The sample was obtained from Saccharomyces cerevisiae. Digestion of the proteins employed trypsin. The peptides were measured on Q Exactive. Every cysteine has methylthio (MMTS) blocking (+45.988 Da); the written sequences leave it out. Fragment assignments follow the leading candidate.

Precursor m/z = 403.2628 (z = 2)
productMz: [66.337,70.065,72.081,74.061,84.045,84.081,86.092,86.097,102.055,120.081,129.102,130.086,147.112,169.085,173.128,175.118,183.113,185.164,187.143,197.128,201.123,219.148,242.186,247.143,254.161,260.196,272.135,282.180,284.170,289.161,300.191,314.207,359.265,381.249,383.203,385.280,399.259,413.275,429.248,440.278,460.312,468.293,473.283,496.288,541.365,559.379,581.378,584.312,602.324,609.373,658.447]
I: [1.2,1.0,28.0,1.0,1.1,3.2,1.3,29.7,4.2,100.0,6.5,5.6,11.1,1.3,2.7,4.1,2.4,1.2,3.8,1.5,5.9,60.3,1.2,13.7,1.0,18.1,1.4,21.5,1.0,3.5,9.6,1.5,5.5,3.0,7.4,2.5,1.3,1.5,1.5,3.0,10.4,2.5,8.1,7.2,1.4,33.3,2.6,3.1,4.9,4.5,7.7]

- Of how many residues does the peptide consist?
  Length: 7 residues.

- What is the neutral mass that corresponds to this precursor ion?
  In daltons, 804.511, from (m/z − 1.00728) × 2.

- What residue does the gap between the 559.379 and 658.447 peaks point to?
  Gap of 99.068 observed, consistent with residue mass 99.068 for valine (V).

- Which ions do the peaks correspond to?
  147.112 -> y1 +K, 260.196 -> y2 +I, 359.265 -> y3 +V, 460.312 -> y4 +T, 559.379 -> y5 +V, 658.447 -> y6 +V, 247.143 -> b2 +FV, 129.102 -> y1-H2O, 130.086 -> y1-NH3, 242.186 -> y2-H2O, 541.365 -> y5-H2O, 429.248 -> b4-H2O, 219.148 -> a2, 173.128 -> internal-VT-CO, 183.113 -> internal-VT-H2O, 201.123 -> internal-VT, 282.180 -> internal-VVT-H2O, 300.191 -> internal-VVT, 314.207 -> internal-TVI, 399.259 -> internal-VVTV, 413.275 -> internal-VTVI, 72.081 -> imm. V, 74.061 -> imm. T, 84.081 -> imm. K-NH3, 86.097 -> imm. L/I, 120.081 -> imm. F

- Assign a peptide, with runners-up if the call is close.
  FVVTVIK
Estimated probability: 99%

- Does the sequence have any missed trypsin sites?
  None were missed.

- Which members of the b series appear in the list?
  b2.

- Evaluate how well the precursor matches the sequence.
  A theoretical m/z of 403.2627 puts the error at +0.2 ppm.